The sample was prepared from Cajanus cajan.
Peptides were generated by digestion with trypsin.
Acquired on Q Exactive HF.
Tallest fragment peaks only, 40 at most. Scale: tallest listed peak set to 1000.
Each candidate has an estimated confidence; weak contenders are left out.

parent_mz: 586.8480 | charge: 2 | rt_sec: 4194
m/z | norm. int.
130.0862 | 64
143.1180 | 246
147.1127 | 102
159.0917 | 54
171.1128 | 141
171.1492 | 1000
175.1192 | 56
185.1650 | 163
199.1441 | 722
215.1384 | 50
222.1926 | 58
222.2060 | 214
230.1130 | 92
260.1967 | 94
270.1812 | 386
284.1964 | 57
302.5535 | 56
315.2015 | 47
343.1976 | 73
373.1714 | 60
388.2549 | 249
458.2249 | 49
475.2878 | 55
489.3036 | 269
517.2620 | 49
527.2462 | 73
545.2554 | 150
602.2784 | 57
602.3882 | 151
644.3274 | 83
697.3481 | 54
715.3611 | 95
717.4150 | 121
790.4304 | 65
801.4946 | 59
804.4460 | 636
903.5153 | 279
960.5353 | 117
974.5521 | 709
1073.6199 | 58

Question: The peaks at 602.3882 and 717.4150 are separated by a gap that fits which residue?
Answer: The gap comes to 115.0268. The residue that fits is aspartate (D), residue mass 115.0269.

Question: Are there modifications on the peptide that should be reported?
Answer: None.

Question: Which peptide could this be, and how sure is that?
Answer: VVAVSDITGAIK - very strong, 99%

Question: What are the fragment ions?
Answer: 147.1127 y1; 260.1967 y2; 388.2549 y4; 489.3036 y5; 602.3882 y6; 717.4150 y7; 804.4460 y8; 903.5153 y9; 974.5521 y10; 1073.6199 y11; 199.1441 b2; 270.1812 b3; 130.0862 y1-NH3; 171.1492 a2; 143.1180 int VA-CO; 171.1128 int VA; 215.1384 int IT; 230.1130 int TGA; 343.1976 int ITGA; 373.1714 int AVSD

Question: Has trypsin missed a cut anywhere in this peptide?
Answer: None were missed.

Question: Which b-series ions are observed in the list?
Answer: b2 and b3.

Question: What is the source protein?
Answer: Glutamate dehydrogenase (KK1_018373, A0A151T9S6), residues 239 to 250; it is shared, with other genes numbering 1.